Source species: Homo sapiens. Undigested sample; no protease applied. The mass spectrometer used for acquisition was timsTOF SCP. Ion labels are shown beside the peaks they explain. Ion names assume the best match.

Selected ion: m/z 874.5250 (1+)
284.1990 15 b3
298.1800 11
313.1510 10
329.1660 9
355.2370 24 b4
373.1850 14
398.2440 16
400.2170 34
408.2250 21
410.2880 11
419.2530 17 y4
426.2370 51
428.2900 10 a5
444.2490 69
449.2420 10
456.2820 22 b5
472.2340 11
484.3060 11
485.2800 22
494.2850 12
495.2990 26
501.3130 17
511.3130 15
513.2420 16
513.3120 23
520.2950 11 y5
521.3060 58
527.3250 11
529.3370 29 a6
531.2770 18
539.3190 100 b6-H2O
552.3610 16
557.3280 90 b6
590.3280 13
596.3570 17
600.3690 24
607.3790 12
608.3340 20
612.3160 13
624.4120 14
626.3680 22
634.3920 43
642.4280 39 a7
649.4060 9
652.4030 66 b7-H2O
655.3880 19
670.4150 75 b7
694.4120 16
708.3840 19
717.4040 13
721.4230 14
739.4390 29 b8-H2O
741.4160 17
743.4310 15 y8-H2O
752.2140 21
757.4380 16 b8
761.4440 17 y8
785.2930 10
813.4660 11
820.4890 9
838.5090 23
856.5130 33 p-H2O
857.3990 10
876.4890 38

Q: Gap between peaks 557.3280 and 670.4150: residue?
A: With a residue mass of 113.0841, leucine or isoleucine (L/I) matches the gap of 113.0870.

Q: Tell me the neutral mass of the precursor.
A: Neutral mass: 873.518 Da; formula: (m/z − 1.00728) × 1.

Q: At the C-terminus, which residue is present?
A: Valine, written V.

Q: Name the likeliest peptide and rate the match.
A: ILGATTLSV
Confidence: 99%

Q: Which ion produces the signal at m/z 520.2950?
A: m/z 520.2950 is assigned as y5, that is, the last 5 residues (TTLSV), charge 1+.